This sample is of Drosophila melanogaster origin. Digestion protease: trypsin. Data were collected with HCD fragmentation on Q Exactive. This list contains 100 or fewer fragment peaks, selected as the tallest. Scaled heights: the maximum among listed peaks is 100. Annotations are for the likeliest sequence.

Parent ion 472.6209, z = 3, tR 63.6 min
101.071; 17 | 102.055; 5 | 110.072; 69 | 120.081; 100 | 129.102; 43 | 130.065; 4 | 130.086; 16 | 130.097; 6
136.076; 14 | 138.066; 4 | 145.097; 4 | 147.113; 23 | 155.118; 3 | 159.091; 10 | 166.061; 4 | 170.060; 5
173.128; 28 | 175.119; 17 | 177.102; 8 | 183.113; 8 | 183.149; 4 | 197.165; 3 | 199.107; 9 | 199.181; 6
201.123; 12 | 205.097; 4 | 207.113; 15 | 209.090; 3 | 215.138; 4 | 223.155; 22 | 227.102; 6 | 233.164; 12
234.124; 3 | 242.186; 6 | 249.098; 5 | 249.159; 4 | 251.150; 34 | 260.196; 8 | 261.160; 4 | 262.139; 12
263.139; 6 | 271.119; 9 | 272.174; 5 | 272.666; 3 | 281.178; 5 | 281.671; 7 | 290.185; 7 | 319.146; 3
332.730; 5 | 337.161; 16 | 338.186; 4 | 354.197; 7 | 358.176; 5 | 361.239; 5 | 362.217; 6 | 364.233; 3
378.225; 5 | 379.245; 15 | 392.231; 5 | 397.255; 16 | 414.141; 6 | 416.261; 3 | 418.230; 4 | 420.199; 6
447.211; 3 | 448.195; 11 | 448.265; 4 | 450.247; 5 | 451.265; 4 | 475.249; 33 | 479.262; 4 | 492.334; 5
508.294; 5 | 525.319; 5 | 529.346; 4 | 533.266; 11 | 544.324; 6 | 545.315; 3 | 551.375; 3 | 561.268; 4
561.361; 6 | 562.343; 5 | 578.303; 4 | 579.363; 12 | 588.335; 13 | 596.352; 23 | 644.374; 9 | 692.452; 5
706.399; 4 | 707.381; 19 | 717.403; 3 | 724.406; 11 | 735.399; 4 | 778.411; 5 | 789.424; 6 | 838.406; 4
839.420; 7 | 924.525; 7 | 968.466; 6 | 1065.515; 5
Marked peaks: 101.071: Imm-Q, 110.072: Imm-H, 129.102: y1-18, 130.086: y1-17, 147.113: y1, 242.186: b2, 260.196: y2, 281.178: b5-18^2+, 281.671: b5-17^2+, 290.185: b5^2+, 337.161: internal-AQH, 354.197: y6-17^2+, 361.239: b3-18, 362.217: b3-17, 364.233: internal-LHI, 379.245: b3, 397.255: y3, 450.247: internal-AQHI, 451.265: internal-LHIS, 492.334: b4, 508.294: y4-17, 525.319: y4, 561.361: b5-18, 562.343: b5-17, 579.363: b5, 596.352: y5, 644.374: y11^2+, 692.452: b6, 707.381: y6-17, 724.406: y6, 924.525: y8
Possible identities:
1. KLHISIQAQHIK: very high, 99%
Modified residues: none | Intensity explained: 40% | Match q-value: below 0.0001 | Protein: Nuclear migration protein nudC (Dmel\CG31251, Q8IN95) | Taxon: Drosophila melanogaster